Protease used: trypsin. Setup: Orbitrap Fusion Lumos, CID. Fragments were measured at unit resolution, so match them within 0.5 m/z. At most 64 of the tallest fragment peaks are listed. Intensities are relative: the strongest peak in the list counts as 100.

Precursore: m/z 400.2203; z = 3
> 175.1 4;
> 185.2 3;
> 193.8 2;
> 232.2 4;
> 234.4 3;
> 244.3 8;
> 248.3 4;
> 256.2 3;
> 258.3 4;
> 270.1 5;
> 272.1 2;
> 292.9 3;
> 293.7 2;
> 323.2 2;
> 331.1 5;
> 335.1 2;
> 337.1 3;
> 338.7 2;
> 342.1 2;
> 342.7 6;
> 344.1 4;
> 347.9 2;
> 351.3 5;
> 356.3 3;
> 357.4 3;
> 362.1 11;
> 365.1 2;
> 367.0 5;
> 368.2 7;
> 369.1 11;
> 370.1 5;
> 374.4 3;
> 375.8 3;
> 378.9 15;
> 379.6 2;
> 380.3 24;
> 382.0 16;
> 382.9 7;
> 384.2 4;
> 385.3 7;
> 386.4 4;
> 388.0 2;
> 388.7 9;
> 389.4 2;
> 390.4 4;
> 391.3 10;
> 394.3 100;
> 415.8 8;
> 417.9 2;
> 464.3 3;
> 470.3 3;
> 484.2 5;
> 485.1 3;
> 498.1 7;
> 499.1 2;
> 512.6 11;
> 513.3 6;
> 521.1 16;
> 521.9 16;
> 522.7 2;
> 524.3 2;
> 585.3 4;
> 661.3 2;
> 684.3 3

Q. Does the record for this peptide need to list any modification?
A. Yes. To report: a TMT 6/10/11-plex tag on the N-terminus.

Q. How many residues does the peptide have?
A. 8 amino acid residues.

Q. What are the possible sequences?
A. (tmt)-REVSEHGR
Est. probability: 99%

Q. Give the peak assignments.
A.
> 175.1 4 [y(1)];
> 185.2 3 [?];
> 193.8 2 [?];
> 232.2 4 [y(2)];
> 234.4 3 [?];
> 244.3 8 [?];
> 248.3 4 [?];
> 256.2 3 [?];
> 258.3 4 [?];
> 270.1 5 [?];
> 272.1 2 [?];
> 292.9 3 [?];
> 293.7 2 [?];
> 323.2 2 [?];
> 331.1 5 [?];
> 335.1 2 [?];
> 337.1 3 [?];
> 338.7 2 [?];
> 342.1 2 [?];
> 342.7 6 [?];
> 344.1 4 [?];
> 347.9 2 [?];
> 351.3 5 [?];
> 356.3 3 [?];
> 357.4 3 [?];
> 362.1 11 [?];
> 365.1 2 [?];
> 367.0 5 [?];
> 368.2 7 [?];
> 369.1 11 [y(3)];
> 370.1 5 [?];
> 374.4 3 [?];
> 375.8 3 [?];
> 378.9 15 [?];
> 379.6 2 [?];
> 380.3 24 [?];
> 382.0 16 [?];
> 382.9 7 [?];
> 384.2 4 [?];
> 385.3 7 [?];
> 386.4 4 [?];
> 388.0 2 [?];
> 388.7 9 [?];
> 389.4 2 [?];
> 390.4 4 [?];
> 391.3 10 [?];
> 394.3 100 [prec-H2O^3];
> 415.8 8 [b(5)^2];
> 417.9 2 [?];
> 464.3 3 [?];
> 470.3 3 [?];
> 484.2 5 [?];
> 485.1 3 [?];
> 498.1 7 [?];
> 499.1 2 [?];
> 512.6 11 [b(7)^2];
> 513.3 6 [?];
> 521.1 16 [?];
> 521.9 16 [?];
> 522.7 2 [?];
> 524.3 2 [?];
> 585.3 4 [y(5)];
> 661.3 2 [?];
> 684.3 3 [?]

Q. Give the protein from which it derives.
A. ubiquitinyl hydrolase 1 (Usp9x, A0A0G2K2C7), residues 2171 to 2178; the same sequence is also encoded elsewhere (other genes: 1).

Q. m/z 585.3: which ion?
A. The signal at m/z 585.3 corresponds to y(5), namely the last 5 residues (SEHGR), charge 1+.